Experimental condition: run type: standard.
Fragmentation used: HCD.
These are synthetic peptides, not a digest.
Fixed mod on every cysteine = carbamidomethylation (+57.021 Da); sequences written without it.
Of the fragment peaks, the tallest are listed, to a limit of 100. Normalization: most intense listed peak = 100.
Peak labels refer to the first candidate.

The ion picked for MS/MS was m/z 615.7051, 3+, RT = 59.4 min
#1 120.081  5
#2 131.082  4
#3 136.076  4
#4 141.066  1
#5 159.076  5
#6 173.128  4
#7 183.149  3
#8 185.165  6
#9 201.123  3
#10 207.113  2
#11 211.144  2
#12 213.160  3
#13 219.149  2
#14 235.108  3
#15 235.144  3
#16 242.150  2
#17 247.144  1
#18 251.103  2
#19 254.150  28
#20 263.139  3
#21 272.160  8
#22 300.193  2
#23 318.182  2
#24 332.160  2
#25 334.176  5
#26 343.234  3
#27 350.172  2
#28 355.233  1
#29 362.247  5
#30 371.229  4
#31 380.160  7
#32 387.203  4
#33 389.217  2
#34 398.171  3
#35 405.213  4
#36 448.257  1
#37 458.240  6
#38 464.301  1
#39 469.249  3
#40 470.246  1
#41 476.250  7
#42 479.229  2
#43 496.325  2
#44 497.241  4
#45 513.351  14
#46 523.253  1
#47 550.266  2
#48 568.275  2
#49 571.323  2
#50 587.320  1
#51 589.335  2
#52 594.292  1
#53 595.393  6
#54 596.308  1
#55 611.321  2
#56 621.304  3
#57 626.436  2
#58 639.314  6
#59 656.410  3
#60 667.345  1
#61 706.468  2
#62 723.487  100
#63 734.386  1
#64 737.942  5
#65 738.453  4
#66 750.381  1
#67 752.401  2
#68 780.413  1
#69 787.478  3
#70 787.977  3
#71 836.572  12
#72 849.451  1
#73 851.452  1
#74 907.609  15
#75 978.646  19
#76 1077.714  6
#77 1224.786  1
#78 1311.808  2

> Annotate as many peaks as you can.
513.351: y4+
626.436: y5+ +L
723.487: y6+ +P
362.247: y6++
836.572: y7+ +I
907.609: y8+ +A
978.646: y9+ +A
1077.714: y10+ +V
1224.786: y11+ +F
1311.808: y12+ +S
656.410: y12++
737.942: y13++ +Y
787.478: y14++ +V
159.076: b2+ +AS
272.160: b3+ +I
371.229: b4+ +V
496.325: y4-NH3+
141.066: b2-H2O+
254.150: b3-H2O+
750.381: b7-H2O+
849.451: b8-H2O+
131.082: a2+
343.234: a4+
173.128: internal-SI-CO
183.149: internal-IP-CO
185.165: internal-IV-CO
201.123: internal-SI
207.113: internal-SF-CO
211.144: internal-IP
213.160: internal-IV
219.149: internal-FV-CO
235.108: internal-SF
235.144: internal-VY-CO
242.150: internal-VAA
247.144: internal-FV
251.103: internal-YS
263.139: internal-VY
300.193: internal-SIV
318.182: internal-FVA
332.160: internal-VYS-H2O
334.176: internal-SFV
350.172: internal-VYS
355.233: internal-VAAI
380.160: internal-YSF-H2O
389.217: internal-FVAA
398.171: internal-YSF
405.213: internal-SFVA
464.301: internal-PLPR
497.241: internal-VYSF
120.081: imm. F
136.076: imm. Y
787.977: y14++ iso1

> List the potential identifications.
{"ASIVYSFVAAIPLPRLK": "very strong, 99%"}

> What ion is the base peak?
m/z: 723.487 | Ion: y6+ | Description: the last 6 residues (PLPRLK), charge 1+

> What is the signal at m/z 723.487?
m/z 723.487 corresponds to y6+, i.e. the last 6 residues (PLPRLK), charge 1+.

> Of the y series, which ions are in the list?
y4, y5, y6, y7, y8, y9, y10, y11, y12, y13 and y14.